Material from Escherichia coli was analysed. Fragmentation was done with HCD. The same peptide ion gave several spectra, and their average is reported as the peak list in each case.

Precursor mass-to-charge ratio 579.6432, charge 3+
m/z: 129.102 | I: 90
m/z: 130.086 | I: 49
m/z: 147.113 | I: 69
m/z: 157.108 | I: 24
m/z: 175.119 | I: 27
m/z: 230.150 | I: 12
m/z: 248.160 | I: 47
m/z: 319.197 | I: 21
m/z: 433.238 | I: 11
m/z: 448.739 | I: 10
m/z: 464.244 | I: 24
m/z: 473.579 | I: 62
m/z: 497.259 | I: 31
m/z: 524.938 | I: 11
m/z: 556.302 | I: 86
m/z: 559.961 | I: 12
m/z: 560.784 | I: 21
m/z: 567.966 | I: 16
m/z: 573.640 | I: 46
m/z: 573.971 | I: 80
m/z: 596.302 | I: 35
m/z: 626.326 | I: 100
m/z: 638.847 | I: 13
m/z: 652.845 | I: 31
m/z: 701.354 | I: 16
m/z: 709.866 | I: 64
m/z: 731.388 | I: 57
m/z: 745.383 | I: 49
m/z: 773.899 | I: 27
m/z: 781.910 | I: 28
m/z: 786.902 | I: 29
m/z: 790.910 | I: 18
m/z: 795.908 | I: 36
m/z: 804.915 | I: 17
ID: RPVTGN[Deamidated]NRSHALNATK
Match probability: 0.99
Modifications: deamidation on N6
Theoretical neutral mass: 1735.9078 Da
Protein's organism: Escherichia coli
Fragment ions:
y1	147.113
y2	248.160
y3	319.197
y4	433.238
y10²⁺	556.302
y15²⁺	790.910
b6	626.326
b8²⁺	448.739
b10²⁺	560.784
b11²⁺	596.302
b12²⁺	652.845
b13²⁺	709.866
b14²⁺	745.383
b15²⁺	795.908
y1-H2O	129.102
y1-NH3	130.086
y2-H2O	230.150
y15-H2O²⁺	781.910
b13-NH3²⁺	701.354
b15-H2O²⁺	786.902
precursor-H2O³⁺	573.640
precursor-NH3³⁺	573.971